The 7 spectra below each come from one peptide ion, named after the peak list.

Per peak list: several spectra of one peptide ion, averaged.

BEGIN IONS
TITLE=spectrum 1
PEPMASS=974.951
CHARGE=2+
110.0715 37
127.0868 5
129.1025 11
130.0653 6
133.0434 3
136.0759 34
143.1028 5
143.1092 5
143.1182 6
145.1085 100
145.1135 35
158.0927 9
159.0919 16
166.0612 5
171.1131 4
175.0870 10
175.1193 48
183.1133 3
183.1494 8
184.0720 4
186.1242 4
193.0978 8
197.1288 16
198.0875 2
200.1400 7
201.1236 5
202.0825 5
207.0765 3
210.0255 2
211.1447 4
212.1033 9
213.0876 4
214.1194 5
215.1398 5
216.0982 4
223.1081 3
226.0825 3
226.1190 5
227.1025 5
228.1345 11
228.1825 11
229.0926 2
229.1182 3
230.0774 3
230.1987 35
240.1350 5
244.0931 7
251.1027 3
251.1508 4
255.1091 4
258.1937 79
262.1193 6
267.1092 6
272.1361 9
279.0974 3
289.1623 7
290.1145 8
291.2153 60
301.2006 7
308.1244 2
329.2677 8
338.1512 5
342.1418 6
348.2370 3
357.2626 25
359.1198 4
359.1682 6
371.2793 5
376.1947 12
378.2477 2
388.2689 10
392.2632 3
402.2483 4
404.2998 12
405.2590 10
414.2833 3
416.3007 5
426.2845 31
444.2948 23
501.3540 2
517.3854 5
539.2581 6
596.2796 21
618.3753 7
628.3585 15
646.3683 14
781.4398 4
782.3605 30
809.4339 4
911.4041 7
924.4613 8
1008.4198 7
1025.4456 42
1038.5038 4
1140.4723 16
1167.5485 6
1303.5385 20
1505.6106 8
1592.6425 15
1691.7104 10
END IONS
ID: [iTRAQ4plex]-LVSW[Oxidation]YDNEWGYSNR, 99%
Formula: C86[13C]3H121N22[15N]O27
Matched intensity: 65%
Order not fixed by the main ion series: none
Assigned peaks: 136.0759 immonium Y, 145.1085 whole tag, 158.0927 y1-17, 159.0919 immonium W, 175.1193 y1, 184.0720 SN-18 internal, 202.0825 SN internal, 216.0982 NE-28 internal, 223.1081 YS-28 internal, 226.0825 NE-18 internal, 230.0774 DN internal, 230.1987 a1, 244.0931 NE internal, 251.1027 YS internal, 258.1937 b1, 262.1193 SW[Oxidation]-28 internal, 272.1361 y2-17, 279.0974 YD internal, 289.1623 y2, 290.1145 SW[Oxidation] internal, 308.1244 GYS internal, 329.2677 a2, 357.2626 b2, 359.1198 DNE internal, 359.1682 y3-17, 376.1947 y3, 416.3007 a3, 426.2845 b3-18, 444.2948 b3, 539.2581 y4, 596.2796 y5, 618.3753 a4, 628.3585 b4-18, 646.3683 b4, 781.4398 a5, 782.3605 y6, 809.4339 b5, 911.4041 y7, 924.4613 b6, 1008.4198 y8-17, 1025.4456 y8, 1038.5038 b7, 1140.4723 y9, 1167.5485 b8, 1303.5385 y10, 1505.6106 y11, 1592.6425 y12, 1691.7104 y13

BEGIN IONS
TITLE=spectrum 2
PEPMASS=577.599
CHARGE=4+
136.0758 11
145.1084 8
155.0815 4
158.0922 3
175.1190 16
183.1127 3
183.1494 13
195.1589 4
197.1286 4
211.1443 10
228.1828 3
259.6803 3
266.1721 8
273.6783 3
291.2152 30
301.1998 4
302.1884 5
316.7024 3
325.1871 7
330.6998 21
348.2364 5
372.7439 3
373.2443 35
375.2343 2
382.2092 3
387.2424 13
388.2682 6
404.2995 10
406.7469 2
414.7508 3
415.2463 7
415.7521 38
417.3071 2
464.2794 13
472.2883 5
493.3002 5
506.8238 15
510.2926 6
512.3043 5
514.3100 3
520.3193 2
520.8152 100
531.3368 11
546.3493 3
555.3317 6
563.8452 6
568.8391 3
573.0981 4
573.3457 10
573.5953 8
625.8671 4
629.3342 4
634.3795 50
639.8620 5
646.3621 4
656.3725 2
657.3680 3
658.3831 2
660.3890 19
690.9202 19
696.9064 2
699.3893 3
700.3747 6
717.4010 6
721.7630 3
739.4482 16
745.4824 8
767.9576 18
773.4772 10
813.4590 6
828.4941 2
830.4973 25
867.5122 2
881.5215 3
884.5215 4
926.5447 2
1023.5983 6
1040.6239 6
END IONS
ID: [iTRAQ4plex]-K[iTRAQ4plex]EGGLGPLNIPLLADVTRR, 99%
Formula: C97[13C]6H179N29[15N]2O28
Matched intensity: 58%
Order not fixed by the main ion series: L8-I10, V16-R18
Assigned peaks: 145.1084 whole tag, 155.0815 GP internal, 158.0922 y1-17, 175.1190 y1, 183.1494 PL-28 internal, 211.1443 PL internal, 266.1721 y4^2+, 273.6783 b2^2+, 302.1884 b3^2+, 325.1871 PLN internal, 330.6998 b4^2+, 382.2092 GPLN internal, 387.2424 b5^2+, 406.7469 b6-18^2+, 415.7521 b6^2+, 417.3071 b1, 464.2794 b7^2+, 472.2883 y8^2+, 493.3002 y13^3+, 510.2926 PLLAD internal, 512.3043 y14^3+, 514.3100 y4-17, 531.3368 y4, 546.3493 b2, 568.8391 b9-18^2+, 573.0981 parent-18^4+, 573.3457 parent-17^4+, 573.5953 parent-17^4+ 13C, 625.8671 b10-17^2+, 629.3342 y5-17, 634.3795 b10^2+, 646.3621 y5, 660.3890 b4, 690.9202 y12^2+, 699.3893 y6-18, 700.3747 y6-17, 717.4010 y6, 739.4482 b12^2+, 745.4824 a5, 767.9576 y14^2+, 773.4772 b5, 830.4973 b6, 881.5215 y17^2+, 926.5447 y8-17

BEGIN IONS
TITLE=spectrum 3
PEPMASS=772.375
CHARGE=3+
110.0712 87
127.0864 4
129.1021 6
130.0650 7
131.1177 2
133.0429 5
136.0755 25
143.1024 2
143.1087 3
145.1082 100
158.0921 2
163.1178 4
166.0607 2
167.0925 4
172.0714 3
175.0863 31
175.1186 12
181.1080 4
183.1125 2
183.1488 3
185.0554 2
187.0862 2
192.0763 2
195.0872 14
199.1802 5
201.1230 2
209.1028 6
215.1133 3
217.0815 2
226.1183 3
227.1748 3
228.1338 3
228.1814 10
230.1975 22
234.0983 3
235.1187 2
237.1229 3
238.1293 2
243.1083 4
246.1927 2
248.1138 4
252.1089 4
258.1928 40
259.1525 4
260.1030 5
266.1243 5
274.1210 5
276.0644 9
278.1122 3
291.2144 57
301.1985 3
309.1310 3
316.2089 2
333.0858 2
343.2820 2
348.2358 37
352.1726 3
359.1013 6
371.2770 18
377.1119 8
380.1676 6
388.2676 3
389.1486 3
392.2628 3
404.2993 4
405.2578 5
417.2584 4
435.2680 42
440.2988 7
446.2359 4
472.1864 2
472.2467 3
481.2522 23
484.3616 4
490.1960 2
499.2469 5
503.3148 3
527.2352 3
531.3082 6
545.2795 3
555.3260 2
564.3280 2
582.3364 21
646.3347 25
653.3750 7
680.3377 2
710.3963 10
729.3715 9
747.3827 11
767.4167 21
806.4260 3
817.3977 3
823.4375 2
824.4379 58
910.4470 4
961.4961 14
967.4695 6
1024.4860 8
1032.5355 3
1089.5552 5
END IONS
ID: [iTRAQ4plex]-IIC[Carbamidomethyl]DTYGGW[Oxidation]GAHGGGAFSGK[iTRAQ4plex], 99%
Formula: C97[13C]6H151N27[15N]2O30S
Matched intensity: 80%
Order not fixed by the main ion series: none
Assigned peaks: 110.0712 immonium H, 133.0429 immonium C(cam), 136.0755 immonium Y, 145.1082 whole tag, 167.0925 HG-28 internal, 172.0714 GGG internal, 181.1080 AH-28 internal, 195.0872 HG internal, 209.1028 AH internal, 217.0815 DT internal, 230.1975 a1, 243.1083 GGGA internal, 252.1089 HGG internal, 258.1928 b1, 260.1030 GW[Oxidation] internal, 266.1243 GAH internal, 274.1210 IC[Carbamidomethyl] internal, 276.0644 C[Carbamidomethyl]D internal, 278.1122 YGG internal, 291.2144 y1, 309.1310 HGGG internal, 343.2820 a2, 348.2358 y2, 359.1013 C[Carbamidomethyl]DT-18 internal, 371.2770 b2, 377.1119 C[Carbamidomethyl]DT internal, 389.1486 IC[Carbamidomethyl]D internal, 417.2584 y3-18, 435.2680 y3, 472.2467 y9-18^2+, 481.2522 y9^2+, 490.1960 IC[Carbamidomethyl]DT internal, 503.3148 a3, 531.3082 b3, 545.2795 y11^2+, 564.3280 y4-18, 582.3364 y4, 646.3347 b4, 653.3750 y5, 710.3963 y6, 729.3715 b5-18, 747.3827 b5, 767.4167 y7, 806.4260 y8-18, 824.4379 y8, 910.4470 b6, 961.4961 y9, 967.4695 b7, 1024.4860 b8, 1032.5355 y10, 1089.5552 y11

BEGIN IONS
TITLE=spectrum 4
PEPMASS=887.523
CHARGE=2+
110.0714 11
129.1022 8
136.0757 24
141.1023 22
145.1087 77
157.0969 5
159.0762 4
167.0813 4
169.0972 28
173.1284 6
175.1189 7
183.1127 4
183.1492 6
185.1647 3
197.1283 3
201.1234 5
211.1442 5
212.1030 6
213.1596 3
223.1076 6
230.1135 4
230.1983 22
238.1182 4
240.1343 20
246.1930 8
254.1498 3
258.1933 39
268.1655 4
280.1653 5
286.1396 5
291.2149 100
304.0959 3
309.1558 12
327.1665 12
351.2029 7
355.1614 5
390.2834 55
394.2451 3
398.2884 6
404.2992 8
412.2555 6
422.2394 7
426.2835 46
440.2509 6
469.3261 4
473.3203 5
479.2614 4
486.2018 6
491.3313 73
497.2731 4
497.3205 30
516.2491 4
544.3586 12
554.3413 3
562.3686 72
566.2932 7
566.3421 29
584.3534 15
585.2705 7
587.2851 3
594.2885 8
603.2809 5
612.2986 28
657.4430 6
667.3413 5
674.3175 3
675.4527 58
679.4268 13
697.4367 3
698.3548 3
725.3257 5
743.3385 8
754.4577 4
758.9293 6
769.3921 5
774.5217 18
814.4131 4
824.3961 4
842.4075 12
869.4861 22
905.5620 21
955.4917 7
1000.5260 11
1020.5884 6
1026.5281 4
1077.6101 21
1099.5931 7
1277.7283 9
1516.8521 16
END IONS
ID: [iTRAQ4plex]-LPAASLGDMVLATVK[iTRAQ4plex], 99%
Formula: C74[13C]6H140N18[15N]2O22S
Matched intensity: 77%
Order not fixed by the main ion series: P2-A3
Assigned peaks: 141.1023 PA-28 internal, 145.1087 whole tag, 159.0762 AS internal, 169.0972 PA internal, 173.1284 SL-28 internal, 183.1127 SL-18 internal, 185.1647 VL-28 internal, 201.1234 SL internal, 212.1030 AAS-18 internal, 213.1596 VL internal, 230.1135 AAS internal, 230.1983 a1, 240.1343 PAA internal, 258.1933 b1, 286.1396 LGD internal, 291.2149 y1, 304.0959 GDM internal, 327.1665 PAAS internal, 390.2834 y2, 398.2884 a3, 426.2835 b3, 440.2509 PAASL internal, 469.3261 a4, 473.3203 y3-18, 491.3313 y3, 497.2731 PAASLG internal, 497.3205 b4, 544.3586 y4-18, 562.3686 y4, 566.3421 b5-18, 584.3534 b5, 657.4430 y5-18, 675.4527 y5, 679.4268 b6-18, 697.4367 b6, 754.4577 b7, 758.9293 y14^2+, 774.5217 y6, 869.4861 b8, 905.5620 y7, 1000.5260 b9, 1020.5884 y8, 1077.6101 y9, 1099.5931 b10, 1277.7283 y11, 1516.8521 y14

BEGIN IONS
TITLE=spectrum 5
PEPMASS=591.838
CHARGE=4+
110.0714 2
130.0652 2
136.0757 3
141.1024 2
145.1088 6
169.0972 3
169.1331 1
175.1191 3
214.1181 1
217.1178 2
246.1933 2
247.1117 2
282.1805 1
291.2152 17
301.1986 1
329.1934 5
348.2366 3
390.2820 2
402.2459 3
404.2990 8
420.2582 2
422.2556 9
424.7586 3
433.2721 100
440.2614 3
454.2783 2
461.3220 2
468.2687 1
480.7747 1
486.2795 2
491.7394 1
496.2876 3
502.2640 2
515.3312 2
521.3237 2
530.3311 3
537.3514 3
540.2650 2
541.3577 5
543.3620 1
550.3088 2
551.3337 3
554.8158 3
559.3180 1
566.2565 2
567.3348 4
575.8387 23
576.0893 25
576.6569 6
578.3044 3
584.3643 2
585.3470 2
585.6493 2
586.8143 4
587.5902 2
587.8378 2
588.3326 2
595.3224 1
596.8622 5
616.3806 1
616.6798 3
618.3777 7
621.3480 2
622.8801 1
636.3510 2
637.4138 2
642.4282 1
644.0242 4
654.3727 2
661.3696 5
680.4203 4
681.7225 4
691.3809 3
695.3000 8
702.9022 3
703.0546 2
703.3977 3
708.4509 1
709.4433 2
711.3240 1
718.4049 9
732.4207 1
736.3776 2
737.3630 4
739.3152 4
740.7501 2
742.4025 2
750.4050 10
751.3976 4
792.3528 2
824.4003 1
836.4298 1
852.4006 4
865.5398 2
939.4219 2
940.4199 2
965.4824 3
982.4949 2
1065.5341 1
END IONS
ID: [iTRAQ4plex]-IIM[Oxidation]ATNRPDVLDPALVRPGR, 90%
Formula: C100[13C]3H178N31[15N]O29S
Matched intensity: 50%
Order not fixed by the main ion series: I2-R7, L11-D12, P13-L15, V16-R17, P18-G19
Assigned peaks: 145.1088 whole tag, 175.1191 y1, 282.1805 PAL internal, 329.1934 y3, 424.7586 y8-17^2+, 433.2721 y8^2+, 468.2687 y4-17, 480.7747 b7^2+, 537.3514 PALVR internal, 540.2650 PDVLD internal, 567.3348 y5-17, 575.8387 parent-64^4+, 576.0893 parent-64^4+ 13C, 578.3044 b9-17^2+, 584.3643 y5, 586.8143 b9^2+, 596.8622 y11^2+, 636.3510 b10^2+, 654.3727 y12^2+, 680.4203 y6-17, 702.9022 y13^2+, 703.0546 y19^3+, 703.3977 y19^3+ 13C, 750.4050 b12^2+, 865.5398 y8

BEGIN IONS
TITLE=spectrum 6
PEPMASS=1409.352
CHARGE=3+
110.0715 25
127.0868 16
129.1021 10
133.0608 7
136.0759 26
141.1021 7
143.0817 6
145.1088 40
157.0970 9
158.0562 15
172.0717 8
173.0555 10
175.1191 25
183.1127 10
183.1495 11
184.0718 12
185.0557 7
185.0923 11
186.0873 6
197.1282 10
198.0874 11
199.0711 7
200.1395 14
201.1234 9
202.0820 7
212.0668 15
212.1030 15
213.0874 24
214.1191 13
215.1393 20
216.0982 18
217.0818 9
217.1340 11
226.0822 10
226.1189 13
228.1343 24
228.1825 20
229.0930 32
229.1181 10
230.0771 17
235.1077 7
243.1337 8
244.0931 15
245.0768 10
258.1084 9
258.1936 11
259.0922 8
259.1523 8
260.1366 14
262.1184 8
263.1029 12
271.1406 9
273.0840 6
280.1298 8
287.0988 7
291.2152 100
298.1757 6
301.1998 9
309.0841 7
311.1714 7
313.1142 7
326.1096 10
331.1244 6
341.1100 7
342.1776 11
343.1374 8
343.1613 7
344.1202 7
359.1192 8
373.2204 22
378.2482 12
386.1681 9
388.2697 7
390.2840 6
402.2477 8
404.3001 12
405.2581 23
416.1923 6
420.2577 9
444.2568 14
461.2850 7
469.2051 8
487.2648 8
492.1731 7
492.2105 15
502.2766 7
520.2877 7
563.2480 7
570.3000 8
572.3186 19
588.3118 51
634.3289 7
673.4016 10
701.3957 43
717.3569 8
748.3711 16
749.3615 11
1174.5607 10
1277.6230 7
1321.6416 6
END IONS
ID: [iTRAQ4plex]-IDTNIMNNNFINNNNNIITTNPFGNTTSNINDNNK[iTRAQ4plex], 90%
Formula: C171[13C]6H281N53[15N]2O63S
Matched intensity: 32%
Order not fixed by the main ion series: T3-N4, M6-N9, I11-I30, D32-N33
Assigned peaks: 145.1088 whole tag, 258.1936 b1, 291.2152 y1, 313.1142 DTN-18 internal, 331.1244 DTN internal, 342.1776 INN internal, 343.1374 NNN internal, 343.1613 IND internal, 344.1202 NDN internal, 373.2204 b2, 405.2581 y2, 416.1923 NPFG internal, 502.2766 y3-17, 570.3000 b4-18, 588.3118 b4, 634.3289 y4, 673.4016 a5, 701.3957 b5, 748.3711 y5, 749.3615 y5 13C, 1174.5607 b9, 1321.6416 b10

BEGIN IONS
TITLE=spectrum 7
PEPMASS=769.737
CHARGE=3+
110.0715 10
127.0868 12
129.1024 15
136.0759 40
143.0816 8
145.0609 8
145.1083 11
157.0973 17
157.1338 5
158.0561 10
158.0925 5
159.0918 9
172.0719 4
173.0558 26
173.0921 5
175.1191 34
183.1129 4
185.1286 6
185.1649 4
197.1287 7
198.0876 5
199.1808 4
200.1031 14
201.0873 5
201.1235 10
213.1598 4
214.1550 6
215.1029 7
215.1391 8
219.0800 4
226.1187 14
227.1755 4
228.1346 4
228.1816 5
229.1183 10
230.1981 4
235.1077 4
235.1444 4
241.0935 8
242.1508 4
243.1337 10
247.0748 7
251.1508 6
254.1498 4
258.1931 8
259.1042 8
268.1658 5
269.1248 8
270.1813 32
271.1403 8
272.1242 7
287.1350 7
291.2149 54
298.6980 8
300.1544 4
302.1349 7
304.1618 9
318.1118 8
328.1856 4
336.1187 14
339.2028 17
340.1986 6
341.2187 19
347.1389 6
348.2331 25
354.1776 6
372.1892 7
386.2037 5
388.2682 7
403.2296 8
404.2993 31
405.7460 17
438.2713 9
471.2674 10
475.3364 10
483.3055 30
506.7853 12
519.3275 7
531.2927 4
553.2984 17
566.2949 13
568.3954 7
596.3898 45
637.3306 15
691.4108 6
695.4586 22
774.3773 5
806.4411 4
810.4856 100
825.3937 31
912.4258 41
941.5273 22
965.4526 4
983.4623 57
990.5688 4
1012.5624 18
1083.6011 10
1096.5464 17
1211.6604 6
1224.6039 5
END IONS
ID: [iTRAQ4plex]-LPQLVDMAAQIASGMAYVER, 99%
Formula: C98[13C]3H167N26[15N]O30S2
Matched intensity: 61%
Order not fixed by the main ion series: P2-Q3, G14-M15
Assigned peaks: 136.0759 immonium Y, 143.0816 AA internal, 145.0609 SG internal, 145.1083 whole tag, 157.1338 IA-28 internal, 158.0925 y1-17, 175.1191 y1, 185.1286 IA internal, 185.1649 LV-28 internal, 200.1031 AQ internal, 201.1235 VE-28 internal, 213.1598 LV internal, 214.1550 QL-28 internal, 215.1029 VD internal, 219.0800 DM-28 internal, 226.1187 PQ internal, 229.1183 VE internal, 230.1981 a1, 235.1077 AY internal, 242.1508 QL internal, 247.0748 DM internal, 258.1931 b1, 271.1403 AAQ internal, 287.1350 y2-17, 304.1618 y2, 318.1118 DMA internal, 328.1856 LVD internal, 339.2028 PQL internal, 341.2187 QLV internal, 347.1389 ASGM internal, 386.2037 y3-17, 403.2296 y3, 438.2713 PQLV internal, 483.3055 b3, 553.2984 PQLVD internal, 566.2949 y4, 568.3954 a4, 596.3898 b4, 637.3306 y5, 695.4586 b5, 810.4856 b6, 825.3937 y7, 912.4258 y8, 941.5273 b7, 965.4526 y9-18, 983.4623 y9, 1012.5624 b8, 1083.6011 b9, 1096.5464 y10, 1211.6604 b10, 1224.6039 y11

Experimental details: Taxon: Plasmodium falciparum. Acquired with HCD fragmentation.